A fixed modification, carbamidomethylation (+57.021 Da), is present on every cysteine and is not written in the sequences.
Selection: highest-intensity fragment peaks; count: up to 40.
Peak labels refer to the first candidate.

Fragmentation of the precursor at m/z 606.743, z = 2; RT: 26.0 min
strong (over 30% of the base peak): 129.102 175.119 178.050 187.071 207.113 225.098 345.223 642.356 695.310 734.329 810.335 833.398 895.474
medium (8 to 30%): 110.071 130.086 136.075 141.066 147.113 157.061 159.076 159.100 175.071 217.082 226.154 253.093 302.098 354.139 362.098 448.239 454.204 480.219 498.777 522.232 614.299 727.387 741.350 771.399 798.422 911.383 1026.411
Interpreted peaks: y5 695.310, y1 175.119, y6 810.335, b2 187.071, y3 480.219, a2 159.076, y7 911.383, b3 302.098, y8 1026.411
Match: ADDTDSQSW[+31.9898]R (85%); else something unlisted (15%)
Theoretical neutral mass: 1211.4691 Da | Matched intensity: 25% | Cleavages seen: 6 of 9 | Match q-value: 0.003 | Source protein: Isoform 8 of Filamin-B (FLNB, O75369-8) | Residues: 1464-1473 | Species: Homo sapiens | Order not fixed by the main ion series: A1-D2, S6-Q7, S8-W9

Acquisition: Derived from Homo sapiens. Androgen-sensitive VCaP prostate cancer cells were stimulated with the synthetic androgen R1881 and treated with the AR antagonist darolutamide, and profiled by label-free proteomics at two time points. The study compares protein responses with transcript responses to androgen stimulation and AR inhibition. The sample: strain: VCaP; material: prostate cancer cell line. For digestion, trypsin was used. These are HCD spectra acquired on Q Exactive Plus.